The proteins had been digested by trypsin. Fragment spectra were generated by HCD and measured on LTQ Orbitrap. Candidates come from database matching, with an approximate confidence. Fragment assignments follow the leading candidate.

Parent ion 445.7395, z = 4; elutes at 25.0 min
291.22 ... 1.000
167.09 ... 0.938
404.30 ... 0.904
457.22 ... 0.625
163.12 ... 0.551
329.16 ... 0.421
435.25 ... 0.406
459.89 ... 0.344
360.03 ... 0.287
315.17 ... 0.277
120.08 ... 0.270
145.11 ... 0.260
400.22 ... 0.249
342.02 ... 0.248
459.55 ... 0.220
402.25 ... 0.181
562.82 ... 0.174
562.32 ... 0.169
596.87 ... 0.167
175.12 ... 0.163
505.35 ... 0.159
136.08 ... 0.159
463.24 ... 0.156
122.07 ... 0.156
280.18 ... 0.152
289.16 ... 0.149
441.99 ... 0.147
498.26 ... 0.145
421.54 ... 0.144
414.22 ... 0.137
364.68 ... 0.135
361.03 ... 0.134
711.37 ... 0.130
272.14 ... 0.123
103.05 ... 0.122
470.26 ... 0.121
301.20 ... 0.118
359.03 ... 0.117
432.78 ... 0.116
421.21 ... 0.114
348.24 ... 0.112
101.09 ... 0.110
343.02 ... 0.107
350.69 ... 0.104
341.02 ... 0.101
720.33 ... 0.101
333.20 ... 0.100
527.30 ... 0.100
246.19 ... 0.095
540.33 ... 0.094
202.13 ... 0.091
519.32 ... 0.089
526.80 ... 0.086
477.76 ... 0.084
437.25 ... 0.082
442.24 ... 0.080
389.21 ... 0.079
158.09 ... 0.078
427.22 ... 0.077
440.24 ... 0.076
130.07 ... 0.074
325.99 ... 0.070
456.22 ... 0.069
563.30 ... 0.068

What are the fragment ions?
291.22 y1, 404.30 y2, 519.32 y3, 526.80 y7²⁺, 562.32 y8²⁺, 202.13 b1, 463.24 b3, 329.16 b4²⁺, 364.68 b5²⁺, 414.22 b6²⁺, 421.21 b9³⁺, 459.55 b10³⁺, 435.25 a3, 120.08 imm F, 136.08 imm Y, 145.11 whole tag, 421.54 b9³⁺ iso1, 459.89 b10³⁺ iso1, 527.30 y7²⁺ iso1, 562.82 y8²⁺ iso1

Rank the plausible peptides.
[+144.1021]-GNFH[+57.0215]AVYRDDLK[+144.1021] [highly likely]

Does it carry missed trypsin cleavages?
Count: 1. Location: after R8.

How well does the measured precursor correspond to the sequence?
The error is -1.0 ppm, given a calculated m/z of 445.7400.